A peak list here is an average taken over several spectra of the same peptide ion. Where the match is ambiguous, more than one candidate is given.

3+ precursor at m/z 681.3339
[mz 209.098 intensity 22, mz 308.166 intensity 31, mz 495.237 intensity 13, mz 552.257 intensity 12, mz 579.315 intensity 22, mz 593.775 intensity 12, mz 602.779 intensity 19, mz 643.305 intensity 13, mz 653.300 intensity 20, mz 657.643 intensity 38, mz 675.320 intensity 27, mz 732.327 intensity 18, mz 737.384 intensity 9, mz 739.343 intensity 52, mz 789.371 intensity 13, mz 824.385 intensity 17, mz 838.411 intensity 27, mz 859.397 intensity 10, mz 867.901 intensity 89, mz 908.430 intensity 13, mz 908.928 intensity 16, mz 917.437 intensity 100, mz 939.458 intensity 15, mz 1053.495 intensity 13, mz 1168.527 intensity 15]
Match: AHVSALTGHDNTVC(cam)SVFAR
Certainty: confident
Not ruled out: none close
Elemental formula: C86H136N28O28S
Intensity explained: 98%
Interpreted peaks:
* 209.098 = b2
* 308.166 = b3
* 495.237 = b10^2+
* 552.257 = b11^2+
* 579.315 = b6
* 593.775 = b12-H2O^2+
* 602.779 = b12^2+
* 643.305 = b13-H2O^2+
* 653.300 = y11^2+
* 657.643 = y18^3+
* 675.320 = precursor-H2O^3+
* 732.327 = b14^2+
* 737.384 = b8
* 739.343 = y6
* 824.385 = y15^2+
* 838.411 = y7
* 859.397 = y16-NH3^2+
* 867.901 = y16^2+
* 908.430 = y17-H2O^2+
* 908.928 = y17-NH3^2+
* 917.437 = y17^2+
* 939.458 = y8
* 1053.495 = y9
* 1168.527 = y10

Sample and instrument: Biological source: Zea mays. The fragments were produced by CID.